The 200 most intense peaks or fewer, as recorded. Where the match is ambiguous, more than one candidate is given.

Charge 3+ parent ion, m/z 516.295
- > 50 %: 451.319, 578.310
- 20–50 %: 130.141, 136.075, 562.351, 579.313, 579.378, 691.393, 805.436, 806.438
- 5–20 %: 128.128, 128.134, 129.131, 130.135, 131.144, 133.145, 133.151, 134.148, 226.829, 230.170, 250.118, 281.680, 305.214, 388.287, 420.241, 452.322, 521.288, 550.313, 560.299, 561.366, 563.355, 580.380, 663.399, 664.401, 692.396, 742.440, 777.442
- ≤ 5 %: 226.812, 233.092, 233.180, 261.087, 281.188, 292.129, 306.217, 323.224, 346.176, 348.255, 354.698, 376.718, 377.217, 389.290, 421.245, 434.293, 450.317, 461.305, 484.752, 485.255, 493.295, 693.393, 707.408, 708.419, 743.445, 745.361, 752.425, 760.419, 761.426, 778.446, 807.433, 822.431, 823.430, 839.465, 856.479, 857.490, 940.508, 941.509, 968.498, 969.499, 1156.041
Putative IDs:
  [TMTpro]-DTGLNYQK[TMTpro] 0.99
Molecular formula: C56[13C]14H113N13[15N]4O21
Explained intensity: 90%
Backbone bonds with an ion: 7 of 7
Taxon: Bdellovibrio bacteriovorus
Observed mass: 1545.863 Da
Residues whose order the peaks leave open: none
Annotation:
ion	m/z
b(3)	578.31
y(1)	451.32
Y immonium	136.08
b(5)	805.44
b(4)	691.39
y(2)	579.38
y(2)-NH3	562.35
b(3) isotope	579.31
b(5) isotope	806.44
reporter ion	130.14
a(4)	663.40
reporter ion	133.15
b(1)	420.24
reporter ion	130.14
reporter ion	134.15
y(1) isotope	452.32
b(4) isotope	692.40
reporter ion	131.14
b(2)	521.29
reporter ion	133.15
reporter ion	129.13
y(3)	742.44
intact tag	305.21
reporter ion	128.13
y(2) isotope	580.38
reporter ion	128.13
y(2)-NH3 isotope	563.36
a(4) isotope	664.40
a(5)	777.44
b(3)-H2O	560.30
y(2)-NH3++	281.68
y(2)-H2O	561.37
a(3)	550.31
y(3) isotope	743.45
a(5) isotope	778.45
internal YQ	292.13
b(1) isotope	421.25
y(4)	856.48
a(6)	940.51
b(6)	968.50
a(6) isotope	941.51
b(4) 2nd isotope	693.39
b(6) isotope	969.50
y(1)-NH3	434.29
a(2)	493.30
intact tag isotope	306.22
y(4) isotope	857.49

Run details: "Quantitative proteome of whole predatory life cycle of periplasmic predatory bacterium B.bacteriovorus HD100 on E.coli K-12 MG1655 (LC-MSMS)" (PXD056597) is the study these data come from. Sample origin: Bdellovibrio bacteriovorus HD100. Experimental condition: strain: HD100 and K-12 MG1655; material: cell pellet; genotype: wild type; medium: Ca/HEPES buffer. Protease for the digest: trypsin. The measurements were made on Orbitrap Fusion Lumos.